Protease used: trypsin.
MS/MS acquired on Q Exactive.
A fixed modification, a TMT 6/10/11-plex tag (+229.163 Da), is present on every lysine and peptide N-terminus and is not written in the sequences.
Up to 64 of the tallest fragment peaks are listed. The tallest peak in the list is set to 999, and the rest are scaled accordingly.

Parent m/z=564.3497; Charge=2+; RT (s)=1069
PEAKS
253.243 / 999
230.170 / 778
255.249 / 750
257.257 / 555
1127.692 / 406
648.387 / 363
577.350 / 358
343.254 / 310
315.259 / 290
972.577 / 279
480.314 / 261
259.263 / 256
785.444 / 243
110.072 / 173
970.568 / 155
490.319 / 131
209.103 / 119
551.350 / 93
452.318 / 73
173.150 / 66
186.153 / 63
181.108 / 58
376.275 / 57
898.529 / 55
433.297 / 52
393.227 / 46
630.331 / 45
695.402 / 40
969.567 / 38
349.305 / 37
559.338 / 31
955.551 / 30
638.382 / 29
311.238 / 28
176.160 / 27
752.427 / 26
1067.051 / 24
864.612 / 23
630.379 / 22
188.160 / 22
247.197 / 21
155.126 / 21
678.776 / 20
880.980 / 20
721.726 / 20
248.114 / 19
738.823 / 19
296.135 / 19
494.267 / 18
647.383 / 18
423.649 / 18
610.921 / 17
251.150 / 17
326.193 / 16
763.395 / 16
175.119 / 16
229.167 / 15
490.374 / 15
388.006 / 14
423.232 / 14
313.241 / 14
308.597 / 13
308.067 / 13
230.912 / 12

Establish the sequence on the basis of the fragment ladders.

The precursor ion (m/z 564.3497, charge 2+) has a neutral mass of 1126.685 Da.

y ladder, starting at 19.018 for water plus a proton, read from the C-terminus:
y1 376.275: +357.257 = K(+229.16)
y2 433.297: +57.022 = G
y3 490.319: +57.022 = G
y4 577.350: +87.031 = S
y5 648.387: +71.037 = A
y6 785.444: +137.057 = H
How far from the last y ion to MH+? 342.25 = L/I with the terminal +229.16

The b series goes from the N-terminus, and its starting value is a proton (1.007):
b1 343.254: +342.247 = L/I with the terminal +229.16
b2 480.314: +137.060 = H
b3 551.350: +71.036 = A
b4 638.382: +87.032 = S
b5 695.402: +57.020 = G
b6 752.427: +57.025 = G
Subtracting water and the last b ion from MH+: 357.25 = K(+229.16)

The peptide assignment is LHASGGK, for which the calculated mass is 1126.686 Da. These steps cannot tell L from I.

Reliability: very strong, 99%
Annotated peaks:
230.17	whole tag
1127.69	parent
648.39	y5
577.35	y4
343.25	b1
315.26	a1
480.31	b2
785.44	y6
110.07	Imm-H
490.32	y3
551.35	b3
452.32	a2
376.28	y1
433.30	y2
393.23	y6 2+
695.40	b5
559.34	y4-H2O
638.38	b4
752.43	b6
630.38	y5-H2O
296.14	internal HAS